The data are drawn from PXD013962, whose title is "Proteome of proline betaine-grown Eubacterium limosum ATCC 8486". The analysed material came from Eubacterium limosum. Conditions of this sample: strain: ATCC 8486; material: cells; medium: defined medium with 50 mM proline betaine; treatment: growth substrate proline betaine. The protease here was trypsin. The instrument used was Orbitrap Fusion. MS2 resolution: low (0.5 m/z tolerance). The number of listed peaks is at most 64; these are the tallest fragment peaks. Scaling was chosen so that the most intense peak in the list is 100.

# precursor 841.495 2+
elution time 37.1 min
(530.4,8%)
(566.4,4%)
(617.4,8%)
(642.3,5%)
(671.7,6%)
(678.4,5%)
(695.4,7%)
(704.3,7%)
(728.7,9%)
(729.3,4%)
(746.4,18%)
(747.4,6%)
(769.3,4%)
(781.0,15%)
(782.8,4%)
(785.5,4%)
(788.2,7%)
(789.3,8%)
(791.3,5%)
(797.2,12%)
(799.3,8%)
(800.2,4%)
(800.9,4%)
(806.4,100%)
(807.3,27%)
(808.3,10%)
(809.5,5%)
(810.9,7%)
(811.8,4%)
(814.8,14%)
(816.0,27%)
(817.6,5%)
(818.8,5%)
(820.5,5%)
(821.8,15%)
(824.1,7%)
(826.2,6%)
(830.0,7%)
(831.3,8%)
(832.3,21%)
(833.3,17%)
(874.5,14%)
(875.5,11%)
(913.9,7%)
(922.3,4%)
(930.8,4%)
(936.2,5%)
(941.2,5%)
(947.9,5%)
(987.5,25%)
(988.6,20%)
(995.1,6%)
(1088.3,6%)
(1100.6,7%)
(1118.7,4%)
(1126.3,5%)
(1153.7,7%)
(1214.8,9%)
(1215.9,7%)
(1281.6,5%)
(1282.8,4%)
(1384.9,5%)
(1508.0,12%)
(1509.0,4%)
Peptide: LLAGLNILQESELIR - confident
Modifications: none; Formula: C75H132N20O23; Theoretical neutral mass: 1680.9774 Da; Intensity explained: 30%; Precursor neutral mass: 1680.975 Da; Stretches of unproven order: G4-L5, E12-I14
Fragment annotation: y4 530.4 | y5 +S 617.4 | y6 +E 746.4 | y7 +Q 874.5 | y8 +L 987.5 | y9 +I 1100.6 | y10 +N 1214.8 | y12 +GL 1384.9 | y13²⁺ +A 728.7 | b7 695.4 | b14 1508.0 | y6-NH3 729.3 | b7-NH3 678.4 | p-H2O²⁺ 832.3 | y6+i 747.4 | y8+i 988.6 | y10+i 1215.9 | b14+i 1509.0